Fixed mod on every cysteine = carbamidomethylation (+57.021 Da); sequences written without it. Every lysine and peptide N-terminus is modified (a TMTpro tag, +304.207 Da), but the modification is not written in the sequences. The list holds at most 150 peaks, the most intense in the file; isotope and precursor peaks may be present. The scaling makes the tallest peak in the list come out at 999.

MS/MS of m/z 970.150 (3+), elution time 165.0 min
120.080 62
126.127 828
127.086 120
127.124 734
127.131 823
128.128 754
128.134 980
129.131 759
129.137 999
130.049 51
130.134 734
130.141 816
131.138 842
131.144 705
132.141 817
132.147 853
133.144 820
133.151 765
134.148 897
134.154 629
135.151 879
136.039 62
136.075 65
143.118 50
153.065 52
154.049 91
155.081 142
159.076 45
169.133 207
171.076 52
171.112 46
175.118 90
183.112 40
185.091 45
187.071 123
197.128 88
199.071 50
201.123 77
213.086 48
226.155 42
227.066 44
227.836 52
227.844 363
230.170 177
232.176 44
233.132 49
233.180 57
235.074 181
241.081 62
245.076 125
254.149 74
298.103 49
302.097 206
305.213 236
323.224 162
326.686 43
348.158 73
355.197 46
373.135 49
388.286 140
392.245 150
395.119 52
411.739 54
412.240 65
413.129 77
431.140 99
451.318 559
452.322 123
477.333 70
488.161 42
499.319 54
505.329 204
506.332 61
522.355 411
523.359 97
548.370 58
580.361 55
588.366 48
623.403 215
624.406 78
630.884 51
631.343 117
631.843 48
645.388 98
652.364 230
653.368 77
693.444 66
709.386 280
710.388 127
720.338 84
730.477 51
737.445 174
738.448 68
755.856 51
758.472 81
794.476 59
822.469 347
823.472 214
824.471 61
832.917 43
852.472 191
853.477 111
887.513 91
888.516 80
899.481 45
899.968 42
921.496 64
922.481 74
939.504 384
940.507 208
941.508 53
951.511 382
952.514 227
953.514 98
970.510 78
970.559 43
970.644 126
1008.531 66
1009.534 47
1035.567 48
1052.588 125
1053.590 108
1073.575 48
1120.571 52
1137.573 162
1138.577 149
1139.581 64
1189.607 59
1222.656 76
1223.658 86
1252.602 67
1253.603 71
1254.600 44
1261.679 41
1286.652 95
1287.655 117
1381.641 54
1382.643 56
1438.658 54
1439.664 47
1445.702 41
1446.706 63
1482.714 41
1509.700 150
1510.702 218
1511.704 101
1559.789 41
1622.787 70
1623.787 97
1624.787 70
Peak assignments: 451.32 y1 | 522.36 y2 | 623.40 y3 | 737.45 y4 | 852.47 y5 | 939.50 y6 | 1052.59 y7 | 1286.65 y9 | 392.25 b1 | 505.33 b2 | 652.36 b3 | 709.39 b4 | 822.47 b5 | 951.51 b6 | 1008.53 b7 | 1137.57 b8 | 1252.60 b9 | 1381.64 b10 | 1438.66 b11 | 1509.70 b12 | 1622.79 b13 | 921.50 y6-H2O | 922.48 y6-NH3 | 1035.57 y7-NH3 | 1222.66 y9-CH4SO | 588.37 b3-CH4SO | 645.39 b4-CH4SO | 758.47 b5-CH4SO | 887.51 b6-CH4SO | 1073.58 b8-CH4SO | 1445.70 b12-CH4SO | 477.33 a2 | 794.48 a5 | 143.12 int GL-CO | 159.08 int EG-CO | 171.11 int GL | 183.11 int IS-H2O | 187.07 int EG | 201.12 int IS | 227.07 int ED-H2O | 235.07 int SM[Oxidation] | 245.08 int ED | 302.10 int GED | 348.16 int ISM[Oxidation] | 373.14 int DEGA | 431.14 int EGED | 305.21 cleaved tag | 126.13 tag reporter | 127.12 tag reporter | 127.13 tag reporter | 128.13 tag reporter | 128.13 tag reporter | 129.13 tag reporter | 129.14 tag reporter | 130.13 tag reporter | 130.14 tag reporter | 131.14 tag reporter | 131.14 tag reporter | 132.14 tag reporter | 132.15 tag reporter | 133.14 tag reporter | 133.15 tag reporter | 134.15 tag reporter | 134.15 tag reporter | 135.15 tag reporter | 452.32 y1 isotope | 506.33 b2 isotope | 523.36 y2 isotope | 624.41 y3 isotope | 653.37 b3 isotope | 710.39 b4 isotope | 738.45 y4 isotope | 823.47 b5 isotope | 824.47 b5 2nd isotope | 853.48 y5 isotope | 888.52 b6-CH4SO isotope | 940.51 y6 isotope | 941.51 y6 2nd isotope | 952.51 b6 isotope | 953.51 b6 2nd isotope | 1009.53 b7 isotope | 1053.59 y7 isotope | 1138.58 b8 isotope | 1139.58 b8 2nd isotope | 1223.66 y9-CH4SO isotope | 1253.60 b9 isotope | 1254.60 b9 2nd isotope | 1287.66 y9 isotope | 1382.64 b10 isotope | 1439.66 b11 isotope | 1446.71 b12-CH4SO isotope | 1510.70 b12 isotope | 1511.70 b12 2nd isotope | 1623.79 b13 isotope | 1624.79 b13 2nd isotope
Proposed peptide: SIM[Oxidation]GLEGEDEGAISM[Oxidation]LSDNTAK [99%]
Modified residues: oxidation on M3 and oxidation on M15 | Monoisotopic mass: 2907.4339 Da | Source protein: Sec1 family domain-containing protein 1 (SCFD1, Q8WVM8) | Protein's organism: Homo sapiens | Measured neutral mass: 2907.428 Da

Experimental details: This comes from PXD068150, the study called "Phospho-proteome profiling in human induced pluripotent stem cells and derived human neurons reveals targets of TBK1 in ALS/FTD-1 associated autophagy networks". The sample was sourced from Homo sapiens. The sample: method: TMTpro 18-plex, Orbitrap HCD MS2. Digest: trypsin. The peptide ions were fragmented by HCD.